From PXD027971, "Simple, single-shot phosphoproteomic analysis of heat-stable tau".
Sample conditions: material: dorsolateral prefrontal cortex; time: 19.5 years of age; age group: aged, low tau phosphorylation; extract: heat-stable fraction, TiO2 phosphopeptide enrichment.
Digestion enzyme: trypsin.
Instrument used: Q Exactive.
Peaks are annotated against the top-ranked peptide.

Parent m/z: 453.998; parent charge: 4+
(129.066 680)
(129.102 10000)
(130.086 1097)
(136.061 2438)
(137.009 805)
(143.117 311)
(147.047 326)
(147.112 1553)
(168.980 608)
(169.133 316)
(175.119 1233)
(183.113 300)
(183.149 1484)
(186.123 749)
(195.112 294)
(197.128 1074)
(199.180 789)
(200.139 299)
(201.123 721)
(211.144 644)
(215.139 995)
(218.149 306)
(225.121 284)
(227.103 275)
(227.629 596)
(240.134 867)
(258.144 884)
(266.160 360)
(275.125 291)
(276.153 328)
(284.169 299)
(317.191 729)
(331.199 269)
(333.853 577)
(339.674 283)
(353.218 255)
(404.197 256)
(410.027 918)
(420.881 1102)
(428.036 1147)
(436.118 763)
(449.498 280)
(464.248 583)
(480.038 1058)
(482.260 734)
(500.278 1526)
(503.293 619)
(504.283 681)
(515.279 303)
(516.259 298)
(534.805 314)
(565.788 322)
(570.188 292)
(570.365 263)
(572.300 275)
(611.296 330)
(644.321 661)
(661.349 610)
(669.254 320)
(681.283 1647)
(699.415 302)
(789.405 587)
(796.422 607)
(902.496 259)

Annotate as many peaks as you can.
y1 +K (147.112), y2 +E (276.153), y5 +QEK (661.349), y6 +Q (789.405), y7 +L (902.496), y8^3+ +P (333.853), b4 (500.278), y1-18 (129.102), y1-17 (130.086), y2-18 (258.144), y4-18 (515.279), y4-17 (516.259), y5-17 (644.321), b2-18 (225.121), b3-18 (353.218), b4-18 (482.260), b5-18 (611.296), b7-18 (796.422), a2 (215.139), p-18^4+ (449.498)

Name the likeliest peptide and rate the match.
#1 EIKEEGKPLQQEKEK (99%)

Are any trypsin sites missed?
2 missed: after K3 and K13.

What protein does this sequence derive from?
Neurofilament medium polypeptide (NEFM, F6XT64, Macaca mulatta), residues 763 to 777 (shared; other genes: 1).